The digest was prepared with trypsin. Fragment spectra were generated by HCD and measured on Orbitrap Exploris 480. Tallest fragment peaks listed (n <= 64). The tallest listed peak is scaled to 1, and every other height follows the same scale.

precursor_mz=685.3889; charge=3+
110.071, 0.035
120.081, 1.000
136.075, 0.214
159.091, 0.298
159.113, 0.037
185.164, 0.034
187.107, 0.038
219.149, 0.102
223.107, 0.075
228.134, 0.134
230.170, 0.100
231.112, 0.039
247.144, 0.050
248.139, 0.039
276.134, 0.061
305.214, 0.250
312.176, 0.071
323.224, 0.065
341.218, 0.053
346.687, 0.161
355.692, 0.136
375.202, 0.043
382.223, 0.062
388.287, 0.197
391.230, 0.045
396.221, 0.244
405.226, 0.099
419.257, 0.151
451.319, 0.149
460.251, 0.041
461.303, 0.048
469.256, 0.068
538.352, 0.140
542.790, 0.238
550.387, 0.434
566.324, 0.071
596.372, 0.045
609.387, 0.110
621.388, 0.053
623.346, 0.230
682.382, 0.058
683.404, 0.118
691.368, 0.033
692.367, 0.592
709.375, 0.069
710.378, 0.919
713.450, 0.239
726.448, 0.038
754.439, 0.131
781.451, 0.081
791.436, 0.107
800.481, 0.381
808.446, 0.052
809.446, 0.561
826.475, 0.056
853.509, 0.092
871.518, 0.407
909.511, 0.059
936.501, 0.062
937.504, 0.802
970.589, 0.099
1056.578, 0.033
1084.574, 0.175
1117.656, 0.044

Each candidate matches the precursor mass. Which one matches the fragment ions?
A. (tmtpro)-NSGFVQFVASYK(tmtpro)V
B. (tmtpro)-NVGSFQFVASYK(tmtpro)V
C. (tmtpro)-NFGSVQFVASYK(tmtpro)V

Choice C, (tmtpro)-NFGSVQFVASYK(tmtpro)V. Number of matched b and y ions: 11 for A, 10 for B and 13 for C.

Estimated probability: 0.99
Fragment ions: 120.081 = imm(F), 136.075 = imm(Y), 159.113 = internal SV-CO, 187.107 = internal SV, 219.149 = internal FV-CO, 228.134 = internal VQ, 247.144 = internal FV, 248.139 = internal QF-CO, 276.134 = internal QF, 305.214 = whole tag, 375.202 = internal VQF, 419.257 = b1, 550.387 = y2, 566.324 = b2, 596.372 = internal YK(tmtpro), 623.346 = b3, 682.382 = a4, 683.404 = internal SYK(tmtpro), 692.367 = b4-H2O, 710.378 = b4, 713.450 = y3, 754.439 = internal ASYK(tmtpro), 781.451 = a5, 791.436 = b5-H2O, 800.481 = y4, 809.446 = b5, 853.509 = y5-H2O, 871.518 = y5, 909.511 = a6, 937.504 = b6, 970.589 = y6, 1056.578 = a7, 1084.574 = b7, 1117.656 = y7